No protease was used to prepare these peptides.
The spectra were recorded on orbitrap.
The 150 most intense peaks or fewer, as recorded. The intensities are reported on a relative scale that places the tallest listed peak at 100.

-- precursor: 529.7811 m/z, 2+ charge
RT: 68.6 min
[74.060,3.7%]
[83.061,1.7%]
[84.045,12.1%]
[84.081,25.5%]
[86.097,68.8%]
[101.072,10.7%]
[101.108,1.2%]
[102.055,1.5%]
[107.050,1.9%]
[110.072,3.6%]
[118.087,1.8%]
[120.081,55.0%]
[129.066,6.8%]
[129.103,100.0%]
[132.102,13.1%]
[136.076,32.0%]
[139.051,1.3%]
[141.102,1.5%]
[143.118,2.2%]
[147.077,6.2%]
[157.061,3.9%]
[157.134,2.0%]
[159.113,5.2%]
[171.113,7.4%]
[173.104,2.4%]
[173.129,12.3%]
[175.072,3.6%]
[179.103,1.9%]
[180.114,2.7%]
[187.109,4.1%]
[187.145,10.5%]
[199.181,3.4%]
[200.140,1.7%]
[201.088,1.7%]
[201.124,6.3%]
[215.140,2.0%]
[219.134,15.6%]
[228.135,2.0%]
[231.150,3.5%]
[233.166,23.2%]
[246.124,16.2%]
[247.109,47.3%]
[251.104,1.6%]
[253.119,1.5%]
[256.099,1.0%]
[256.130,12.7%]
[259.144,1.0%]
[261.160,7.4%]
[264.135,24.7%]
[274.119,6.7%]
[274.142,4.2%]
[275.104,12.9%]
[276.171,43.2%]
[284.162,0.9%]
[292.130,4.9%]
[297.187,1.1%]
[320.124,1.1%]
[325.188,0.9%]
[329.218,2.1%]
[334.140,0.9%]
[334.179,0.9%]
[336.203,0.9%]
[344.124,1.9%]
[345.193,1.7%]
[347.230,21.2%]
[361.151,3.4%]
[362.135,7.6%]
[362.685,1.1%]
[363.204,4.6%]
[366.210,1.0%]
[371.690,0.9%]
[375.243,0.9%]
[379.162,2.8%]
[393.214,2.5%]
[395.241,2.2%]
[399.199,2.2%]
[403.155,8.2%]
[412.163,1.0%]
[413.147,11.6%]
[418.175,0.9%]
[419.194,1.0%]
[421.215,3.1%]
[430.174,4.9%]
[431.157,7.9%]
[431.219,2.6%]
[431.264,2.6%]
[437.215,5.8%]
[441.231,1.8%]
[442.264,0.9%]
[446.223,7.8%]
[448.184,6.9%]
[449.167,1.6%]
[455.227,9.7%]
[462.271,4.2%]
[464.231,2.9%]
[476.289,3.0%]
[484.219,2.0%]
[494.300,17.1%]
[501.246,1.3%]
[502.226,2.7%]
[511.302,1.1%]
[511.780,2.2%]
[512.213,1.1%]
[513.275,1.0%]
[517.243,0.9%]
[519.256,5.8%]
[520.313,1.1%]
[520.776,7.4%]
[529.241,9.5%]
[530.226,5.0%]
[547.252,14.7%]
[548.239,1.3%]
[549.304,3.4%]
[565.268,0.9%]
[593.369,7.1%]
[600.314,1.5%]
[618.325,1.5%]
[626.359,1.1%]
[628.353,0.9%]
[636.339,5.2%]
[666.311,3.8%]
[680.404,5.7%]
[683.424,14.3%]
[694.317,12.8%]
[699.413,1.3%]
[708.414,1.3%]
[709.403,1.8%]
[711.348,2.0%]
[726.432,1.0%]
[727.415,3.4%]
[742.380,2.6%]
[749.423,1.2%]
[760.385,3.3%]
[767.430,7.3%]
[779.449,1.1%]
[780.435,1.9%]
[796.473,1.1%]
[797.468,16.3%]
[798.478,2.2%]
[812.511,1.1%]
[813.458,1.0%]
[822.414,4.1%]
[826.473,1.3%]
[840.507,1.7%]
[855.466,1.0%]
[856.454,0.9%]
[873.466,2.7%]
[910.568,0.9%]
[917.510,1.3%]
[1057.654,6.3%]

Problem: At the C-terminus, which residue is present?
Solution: L/I (leucine or isoleucine).

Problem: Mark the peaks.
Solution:
imm(L/I): 86.097
imm(F): 120.081
internal-FK: 276.171
imm(Y): 136.076
imm(K-NH3): 84.081
a2+: 264.135
y3+: 347.230
y4+: 494.300
y2+: 219.134
b5-H2O+: 547.252
y1+: 132.102
b2-NH3+: 275.104
b6-H2O+: 694.317
internal-SSV-H2O: 256.130
imm(Q-NH3): 84.045
a1+: 101.072
b8-H2O++: 455.227
b3-NH3+: 362.135
precursor-H2O++: 520.776
y7+: 767.430
y5+: 593.369
b4-H2O+: 448.184
b2-H2O+: 274.119
y2-H2O+: 201.124
internal-SS-CO: 147.077
y6+: 680.404
internal-SV-CO: 159.113
b2+: 292.130
internal-FKS: 363.204
internal-SSV: 274.142
internal-SVFK: 462.271
b7-H2O+: 822.414
internal-SV: 187.109
internal-SS-H2O: 157.061
internal-SS: 175.072
b3-H2O+: 361.151
y4-H2O+: 476.289
b8++: 464.231
b3+: 379.162
y3-H2O+: 329.218
internal-FKS-H2O: 345.193
internal-YS: 251.104
b4-NH3+: 449.167
b5-NH3+: 548.239
y7-H2O+: 749.423
imm(K): 101.108
y5++: 297.187
internal-SVF: 334.179
b5+: 565.268

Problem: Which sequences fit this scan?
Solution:
- QYSSVFKSL	99%

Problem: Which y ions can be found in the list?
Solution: y1, y2, y3, y4, y5, y6 and y7.

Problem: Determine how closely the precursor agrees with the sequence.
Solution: The error is +3.1 ppm relative to the theoretical m/z of 529.7795.